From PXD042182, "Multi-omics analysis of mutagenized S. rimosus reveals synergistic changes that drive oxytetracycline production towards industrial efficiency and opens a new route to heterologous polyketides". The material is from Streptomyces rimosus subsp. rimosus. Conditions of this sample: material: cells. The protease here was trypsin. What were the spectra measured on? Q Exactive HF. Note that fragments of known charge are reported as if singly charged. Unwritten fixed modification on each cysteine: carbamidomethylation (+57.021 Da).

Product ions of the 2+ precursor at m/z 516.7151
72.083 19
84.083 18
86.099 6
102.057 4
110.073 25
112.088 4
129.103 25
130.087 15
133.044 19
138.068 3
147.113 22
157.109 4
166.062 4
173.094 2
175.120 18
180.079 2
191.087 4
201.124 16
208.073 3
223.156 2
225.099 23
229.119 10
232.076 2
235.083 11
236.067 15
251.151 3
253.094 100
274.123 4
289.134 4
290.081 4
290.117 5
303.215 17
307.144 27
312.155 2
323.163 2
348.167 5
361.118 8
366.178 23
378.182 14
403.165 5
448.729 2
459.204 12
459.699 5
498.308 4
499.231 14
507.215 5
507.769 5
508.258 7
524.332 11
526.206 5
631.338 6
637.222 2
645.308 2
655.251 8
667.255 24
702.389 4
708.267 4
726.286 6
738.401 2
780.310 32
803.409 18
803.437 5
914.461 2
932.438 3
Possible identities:
1) DHLCEACK (0.99)
Molecular formula: C40H65N13O15S2; Theoretical neutral mass: 1031.4165 Da; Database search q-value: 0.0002; Taxon: Streptomyces rimosus; Observed mass: 1031.416 Da; Residues whose order the peaks leave open: none
Fragment assignments:
86.10,imm. L/I
110.07,imm. H
129.10,y_1-H2O
130.09,y_1-NH3
133.04,imm. C(cam)
147.11,y_1
223.16,internal HL-CO
225.10,a_2
232.08,internal AC
235.08,b_2-H2O
251.15,internal HL
253.09,b_2
274.12,internal LC
289.13,y_2-H2O
290.08,internal CE
290.12,y_2-NH3
307.14,y_2
348.17,b_3-H2O
361.12,internal CEA
366.18,b_3
378.18,y_3
403.17,internal LCE
459.20,y_7²⁺
526.21,b_4
655.25,b_5
667.26,y_5
726.29,b_6